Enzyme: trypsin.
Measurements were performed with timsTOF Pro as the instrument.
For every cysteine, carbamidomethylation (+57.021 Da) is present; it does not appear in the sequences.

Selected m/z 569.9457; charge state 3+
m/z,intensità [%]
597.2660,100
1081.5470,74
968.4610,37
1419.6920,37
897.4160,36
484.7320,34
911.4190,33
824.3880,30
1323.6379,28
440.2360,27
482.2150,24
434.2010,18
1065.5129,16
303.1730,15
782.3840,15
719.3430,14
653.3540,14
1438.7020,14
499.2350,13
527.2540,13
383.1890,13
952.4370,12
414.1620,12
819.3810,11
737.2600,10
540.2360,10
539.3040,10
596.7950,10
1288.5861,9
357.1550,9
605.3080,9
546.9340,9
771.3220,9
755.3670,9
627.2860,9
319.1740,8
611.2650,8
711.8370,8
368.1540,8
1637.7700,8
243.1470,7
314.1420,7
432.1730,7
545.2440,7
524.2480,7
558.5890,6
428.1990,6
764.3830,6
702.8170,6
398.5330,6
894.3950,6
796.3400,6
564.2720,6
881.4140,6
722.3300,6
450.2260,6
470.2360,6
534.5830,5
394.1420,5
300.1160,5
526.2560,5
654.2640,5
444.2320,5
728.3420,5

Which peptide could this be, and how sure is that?
- AGAANNQLADENVHGAR, 99%

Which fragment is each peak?
* 303.1730 = y3
* 357.1550 = internal NNQ
* 368.1540 = b5-NH3
* 383.1890 = y7-NH3^2
* 440.2360 = y4
* 470.2360 = internal NNQL
* 484.7320 = y9^2
* 499.2350 = b6
* 527.2540 = y15^3
* 539.3040 = y5
* 564.2720 = precursor-NH3^3
* 596.7950 = y11-NH3^2
* 605.3080 = y11^2
* 627.2860 = b7
* 653.3540 = y6
* 719.3430 = y13^2
* 764.3830 = y7-H2O
* 782.3840 = y7
* 897.4160 = y8
* 968.4610 = y9
* 1081.5470 = y10
* 1323.6379 = y12
* 1419.6920 = y13-H2O